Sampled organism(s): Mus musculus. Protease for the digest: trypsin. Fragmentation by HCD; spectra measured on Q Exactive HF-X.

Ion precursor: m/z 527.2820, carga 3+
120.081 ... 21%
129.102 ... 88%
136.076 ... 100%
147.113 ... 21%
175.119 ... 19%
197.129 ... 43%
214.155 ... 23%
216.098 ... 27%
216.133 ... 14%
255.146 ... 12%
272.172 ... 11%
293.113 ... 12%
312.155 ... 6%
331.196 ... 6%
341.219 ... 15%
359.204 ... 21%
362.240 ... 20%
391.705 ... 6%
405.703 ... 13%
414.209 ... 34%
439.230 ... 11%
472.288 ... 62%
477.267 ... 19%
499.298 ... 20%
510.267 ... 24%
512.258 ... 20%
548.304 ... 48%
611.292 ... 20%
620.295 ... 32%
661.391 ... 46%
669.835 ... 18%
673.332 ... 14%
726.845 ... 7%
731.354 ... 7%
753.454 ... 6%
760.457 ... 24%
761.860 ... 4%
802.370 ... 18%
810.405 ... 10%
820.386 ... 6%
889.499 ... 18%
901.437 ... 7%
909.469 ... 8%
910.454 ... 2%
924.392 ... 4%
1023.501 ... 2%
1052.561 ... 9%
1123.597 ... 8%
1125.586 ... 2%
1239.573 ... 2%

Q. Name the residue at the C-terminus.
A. Lysine [K].

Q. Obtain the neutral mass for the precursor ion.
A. 1578.824 Da, calculated as (m/z − 1.00728) × 3.

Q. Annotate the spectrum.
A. y1 147.113; y3 362.240; y4 477.267; y5 548.304; y6 661.391; y6^2+ 331.196; y7 760.457; y8 889.499; y9 1052.561; y10 1123.597; b7 820.386; y1-H2O 129.102; b3-NH3 312.155; b4-H2O 439.230; b5-H2O 510.267; b6-H2O 673.332; b7-H2O 802.370; b8-H2O 901.437; a2 214.155; int(SQ) 216.098; int(SK) 216.133; int(YE) 293.113; Y immonium 136.076

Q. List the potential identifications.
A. QISQAYEVLADSKK 99%
Apparently also in the isolation window: RPGQSFHVNSEVNSVLSPR (4+), giving y1 175.119; y2 272.172; y3 359.204; y4 472.288; b7 810.405; b8 909.469